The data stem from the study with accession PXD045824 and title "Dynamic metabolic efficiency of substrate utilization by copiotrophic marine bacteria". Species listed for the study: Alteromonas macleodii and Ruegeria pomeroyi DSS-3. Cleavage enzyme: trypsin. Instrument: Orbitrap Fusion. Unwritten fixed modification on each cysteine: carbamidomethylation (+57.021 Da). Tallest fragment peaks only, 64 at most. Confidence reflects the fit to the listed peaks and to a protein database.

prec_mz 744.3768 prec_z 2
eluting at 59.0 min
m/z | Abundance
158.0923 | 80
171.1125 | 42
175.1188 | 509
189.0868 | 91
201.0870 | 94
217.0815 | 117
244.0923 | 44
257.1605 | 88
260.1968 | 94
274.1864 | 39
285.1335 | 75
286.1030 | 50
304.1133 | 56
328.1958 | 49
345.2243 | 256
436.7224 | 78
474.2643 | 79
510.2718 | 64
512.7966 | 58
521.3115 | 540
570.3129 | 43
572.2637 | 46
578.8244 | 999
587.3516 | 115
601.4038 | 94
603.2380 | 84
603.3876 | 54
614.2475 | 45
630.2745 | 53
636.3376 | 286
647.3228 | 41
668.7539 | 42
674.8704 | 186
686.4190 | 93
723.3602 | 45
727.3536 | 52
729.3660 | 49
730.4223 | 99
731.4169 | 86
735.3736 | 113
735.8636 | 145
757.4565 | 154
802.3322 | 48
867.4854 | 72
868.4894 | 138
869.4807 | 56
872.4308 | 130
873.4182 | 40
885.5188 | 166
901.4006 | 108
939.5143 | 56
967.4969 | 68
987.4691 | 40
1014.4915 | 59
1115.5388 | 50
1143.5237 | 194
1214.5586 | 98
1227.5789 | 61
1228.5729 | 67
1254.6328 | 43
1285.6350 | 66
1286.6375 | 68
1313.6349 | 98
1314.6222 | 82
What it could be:
1) SEDDRQAVIEAVR | confident, 99%
PTMs: none | Molecular formula: C60H102N20O24 | Monoisotopic mass: 1486.7376 Da | Precursor error: +1.0 ppm | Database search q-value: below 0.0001 | Protein match: Dihydroorotase, multifunctional complex type (SPO0284, Q5LX78) | Position in protein: 288-300 | Organism: Ruegeria pomeroyi | Residues whose order the peaks leave open: S1-E2
Annotation: y_10^2+ at 578.8244, y_9^2+ at 521.3115, y_1 at 175.1188, y_11^2+ at 636.3376, y_3 at 345.2243, b_10 at 1143.5237, y_8 at 885.5188, y_7 at 757.4565, parent-NH3^2+ at 735.8636, y_8-NH3 at 868.4894, b_2 at 217.0815, y_5 at 587.3516, parent-H2O^2+ at 735.3736, b_8 at 901.4006, b_12 at 1313.6349, b_11 at 1214.5586, EA internal at 201.0870, y_6 at 686.4190, a_2 at 189.0868, y_2-NH3 at 257.1605, b_5 at 603.2380, y_1-NH3 at 158.0923, y_4 at 474.2643, a_12 isotope at 1286.6375, a_12 at 1285.6350, b_9 at 1014.4915, y_9-NH3^2+ at 512.7966, a_3 at 304.1133, a_10 at 1115.5388, y_3-NH3 at 328.1958, b_7 at 802.3322, b_10^2+ at 572.2637, y_10-NH3^2+ at 570.3129, y_11-NH3 at 1254.6328, AV internal at 171.1125, y_2 at 274.1864